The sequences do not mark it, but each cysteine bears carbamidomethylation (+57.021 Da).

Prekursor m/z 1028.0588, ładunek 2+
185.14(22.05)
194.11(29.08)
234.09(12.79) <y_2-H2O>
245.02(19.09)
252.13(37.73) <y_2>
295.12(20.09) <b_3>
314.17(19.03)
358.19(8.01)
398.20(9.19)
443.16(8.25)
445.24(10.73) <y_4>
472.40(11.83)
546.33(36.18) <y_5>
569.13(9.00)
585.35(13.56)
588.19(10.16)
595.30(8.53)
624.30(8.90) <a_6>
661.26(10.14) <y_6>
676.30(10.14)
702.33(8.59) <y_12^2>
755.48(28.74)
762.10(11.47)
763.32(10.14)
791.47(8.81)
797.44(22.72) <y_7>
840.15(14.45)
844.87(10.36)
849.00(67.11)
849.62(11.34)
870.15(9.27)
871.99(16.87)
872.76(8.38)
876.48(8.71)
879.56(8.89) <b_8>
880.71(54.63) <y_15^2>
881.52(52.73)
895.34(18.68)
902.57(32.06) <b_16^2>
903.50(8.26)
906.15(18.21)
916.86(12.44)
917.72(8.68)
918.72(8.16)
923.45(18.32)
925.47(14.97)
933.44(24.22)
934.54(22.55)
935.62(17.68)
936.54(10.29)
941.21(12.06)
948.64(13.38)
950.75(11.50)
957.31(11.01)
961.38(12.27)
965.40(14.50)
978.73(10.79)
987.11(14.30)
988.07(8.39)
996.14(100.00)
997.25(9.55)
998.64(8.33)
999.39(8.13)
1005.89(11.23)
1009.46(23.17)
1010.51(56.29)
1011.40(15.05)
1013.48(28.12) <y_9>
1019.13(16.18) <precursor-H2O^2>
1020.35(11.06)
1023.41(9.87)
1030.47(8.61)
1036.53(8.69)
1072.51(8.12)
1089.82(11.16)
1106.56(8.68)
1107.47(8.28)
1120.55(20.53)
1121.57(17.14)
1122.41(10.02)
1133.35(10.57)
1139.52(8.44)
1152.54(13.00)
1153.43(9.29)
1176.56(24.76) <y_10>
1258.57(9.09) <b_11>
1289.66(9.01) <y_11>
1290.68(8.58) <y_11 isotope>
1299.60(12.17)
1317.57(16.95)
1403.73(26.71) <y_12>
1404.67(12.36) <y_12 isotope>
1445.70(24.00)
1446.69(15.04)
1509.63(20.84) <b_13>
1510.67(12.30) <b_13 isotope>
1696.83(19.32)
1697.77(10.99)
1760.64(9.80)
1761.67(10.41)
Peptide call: TGK[+8.0142]PM[+15.9949]INLYTDK[+8.0142]DTGK[+8.0142]PK[+8.0142] (prob. 99%)
Modified residues: a heavy SILAC label on K3, oxidation on M5, a heavy SILAC label on K12, a heavy SILAC label on K16 and a heavy SILAC label on K18
Formula: C64[13C]24H147N15[15N]8O29S
Calculated mass: 2054.1024 Da
Cleavages seen: 10 of 17
From protein: TATA-binding protein-associated factor 2N (TAF15, Q92804)
Protein positions: 266-283
Precursor neutral mass: 2054.103 Da
Residues the ladder does not order: T1-K3, P4-I6, T10-D11, G15-K16, P17-K18

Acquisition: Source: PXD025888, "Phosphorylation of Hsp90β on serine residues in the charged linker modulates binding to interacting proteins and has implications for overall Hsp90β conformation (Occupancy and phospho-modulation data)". The biological source of the sample is Homo sapiens. For these measurements the instrument was Orbitrap Fusion. Fragment m/z values are accurate only to about 0.5.